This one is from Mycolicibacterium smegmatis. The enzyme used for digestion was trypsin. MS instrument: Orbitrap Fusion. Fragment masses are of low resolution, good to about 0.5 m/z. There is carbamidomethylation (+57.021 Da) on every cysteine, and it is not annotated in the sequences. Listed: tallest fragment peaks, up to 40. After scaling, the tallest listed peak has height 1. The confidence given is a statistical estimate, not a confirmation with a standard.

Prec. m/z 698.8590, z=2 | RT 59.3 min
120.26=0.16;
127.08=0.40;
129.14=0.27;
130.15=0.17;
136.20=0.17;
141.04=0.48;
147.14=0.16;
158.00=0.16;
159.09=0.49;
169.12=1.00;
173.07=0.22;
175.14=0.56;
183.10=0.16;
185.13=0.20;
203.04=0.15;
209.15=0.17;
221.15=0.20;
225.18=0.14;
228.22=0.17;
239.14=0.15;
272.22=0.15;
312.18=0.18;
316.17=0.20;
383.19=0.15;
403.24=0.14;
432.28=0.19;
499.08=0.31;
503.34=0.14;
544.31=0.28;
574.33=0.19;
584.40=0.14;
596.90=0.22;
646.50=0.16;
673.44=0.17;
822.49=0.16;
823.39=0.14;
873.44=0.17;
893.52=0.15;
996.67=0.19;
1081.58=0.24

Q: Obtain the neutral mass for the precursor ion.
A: Mass (neutral) 1395.703 Da, computed as (m/z − 1.00728) × 2.

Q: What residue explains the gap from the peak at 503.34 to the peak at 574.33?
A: The separation is 70.99, consistent with alanine (A) at residue mass 71.04.

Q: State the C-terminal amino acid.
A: K (lysine).

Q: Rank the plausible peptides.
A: PAFSTATFAAGVEK
Confidence: almost certain

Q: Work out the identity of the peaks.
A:
* 129.14 = y1-H2O
* 141.04 = a2
* 147.14 = y1
* 169.12 = b2
* 316.17 = b3
* 403.24 = b4
* 432.28 = y4
* 503.34 = y5
* 574.33 = y6
* 822.49 = y8
* 893.52 = y9
* 1081.58 = y11

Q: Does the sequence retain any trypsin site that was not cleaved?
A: The peptide contains none.